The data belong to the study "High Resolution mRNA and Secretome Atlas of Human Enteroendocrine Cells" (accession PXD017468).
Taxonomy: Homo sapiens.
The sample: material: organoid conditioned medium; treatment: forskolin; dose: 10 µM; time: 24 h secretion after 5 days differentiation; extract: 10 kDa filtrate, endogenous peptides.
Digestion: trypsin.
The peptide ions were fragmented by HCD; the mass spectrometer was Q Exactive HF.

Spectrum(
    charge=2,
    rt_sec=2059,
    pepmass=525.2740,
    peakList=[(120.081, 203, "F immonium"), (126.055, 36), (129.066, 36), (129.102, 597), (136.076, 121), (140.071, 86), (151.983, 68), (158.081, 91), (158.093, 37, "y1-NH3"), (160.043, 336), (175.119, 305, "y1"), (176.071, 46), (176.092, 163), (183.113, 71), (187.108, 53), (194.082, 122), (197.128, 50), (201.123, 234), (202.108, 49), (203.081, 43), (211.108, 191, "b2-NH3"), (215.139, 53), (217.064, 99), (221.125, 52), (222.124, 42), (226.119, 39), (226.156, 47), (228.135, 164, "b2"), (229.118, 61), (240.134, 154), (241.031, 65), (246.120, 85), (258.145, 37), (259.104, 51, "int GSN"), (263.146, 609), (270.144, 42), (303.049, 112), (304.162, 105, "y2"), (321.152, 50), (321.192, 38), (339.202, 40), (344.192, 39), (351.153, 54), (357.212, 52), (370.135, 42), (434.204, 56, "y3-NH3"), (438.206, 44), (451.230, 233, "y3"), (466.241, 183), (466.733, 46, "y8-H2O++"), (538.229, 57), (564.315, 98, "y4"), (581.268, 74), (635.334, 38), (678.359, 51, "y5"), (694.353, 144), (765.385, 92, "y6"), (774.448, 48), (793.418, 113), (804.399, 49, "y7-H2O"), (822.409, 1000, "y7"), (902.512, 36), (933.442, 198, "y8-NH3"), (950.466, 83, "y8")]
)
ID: VQGSNIFER 99%
Mods: none
Elemental formula: C45H72N14O15
Precursor error: +3.1 ppm
Explained intensity: 38%
From protein: Syndecan-4 (SDC4, P31431)
Measured neutral mass: 1048.533 Da